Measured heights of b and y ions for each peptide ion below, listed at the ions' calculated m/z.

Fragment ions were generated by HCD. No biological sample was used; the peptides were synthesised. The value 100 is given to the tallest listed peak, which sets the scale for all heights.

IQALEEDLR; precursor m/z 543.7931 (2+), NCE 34
175.119/36 <y1+>
242.150/32 <b2+>
288.203/65 <y2+>
313.187/15 <b3+>
403.230/7 <y3+>
532.273/16 <y4+>
661.315/23 <y5+>
774.399/29 <y6+>
845.436/100 <y7+>
973.495/14 <y8+>

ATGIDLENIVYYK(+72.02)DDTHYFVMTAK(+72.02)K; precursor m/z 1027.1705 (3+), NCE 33
147.113/33 <y1+>
173.092/4 <b2+>
230.114/100 <b3+>
260.160/2 <y4++>
343.198/16 <b4+>
458.225/89 <b5+>
571.309/20 <b6+>
650.354/2 <y5+>
700.351/27 <b7+>
1010.979/3 <b17++>
1059.554/5 <y8+>
1133.559/37 <y17++>
1166.044/3 <b19++>
1311.643/21 <y20++>
1412.688/3 <y11+>
1504.734/3 <y24++>
1890.894/5 <y14+>

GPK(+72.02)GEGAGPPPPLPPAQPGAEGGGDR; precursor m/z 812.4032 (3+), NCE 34
155.081/4 <b2+>
175.119/22 <y1+>
355.198/7 <b3+>
363.674/3 <b8++>
408.186/9 <y9++>
412.201/16 <b9++>
460.727/10 <b10++>
556.260/8 <y12++>
604.786/100 <y13++>
718.311/5 <y8+>
726.342/20 <b8+>
758.381/8 <y16++>
815.364/50 <y9+>
823.394/7 <b9+>
920.447/5 <b10+>
943.423/4 <y10+>
1014.460/10 <y11+>
1111.513/31 <y12+>
1208.565/43 <y13+>
1227.637/25 <b13+>
1418.702/8 <y15+>

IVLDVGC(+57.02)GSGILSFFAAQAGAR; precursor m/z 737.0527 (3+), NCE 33
175.119/29 <y1+>
213.160/38 <b2+>
303.178/17 <y3+>
374.215/30 <y4+>
441.271/17 <b4+>
502.273/28 <y5+>
540.339/10 <b5+>
573.310/80 <y6+>
644.347/91 <y7+>
791.416/100 <y8+>
901.445/6 <b9+>
938.484/34 <y9+>
958.466/21 <b10+>
1025.516/62 <y10+>
1071.550/25 <b11+>
1138.600/28 <y11+>

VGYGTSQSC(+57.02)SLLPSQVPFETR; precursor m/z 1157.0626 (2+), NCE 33
175.119/14 <y1+>
276.167/14 <y2+>
649.330/38 <y5+>
748.399/6 <y6+>
963.489/5 <y8+>
1060.542/100 <y9+>
1140.499/3 <b11+>
1173.626/18 <y10+>
1286.710/6 <y11+>
1373.742/9 <y12+>
1533.773/8 <y13+>
1620.805/14 <y14+>
1748.864/4 <y15+>

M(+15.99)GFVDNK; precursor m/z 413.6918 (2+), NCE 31
147.113/100 <y1+>
205.064/20 <b2+>
238.129/5 <y4++>
261.156/94 <y2+>
311.663/1 <y5++>
352.133/31 <b3+>
376.183/45 <y3+>
451.201/6 <b4+>
475.251/54 <y4+>
566.228/5 <b5+>
622.320/17 <y5+>
679.341/27 <y6+>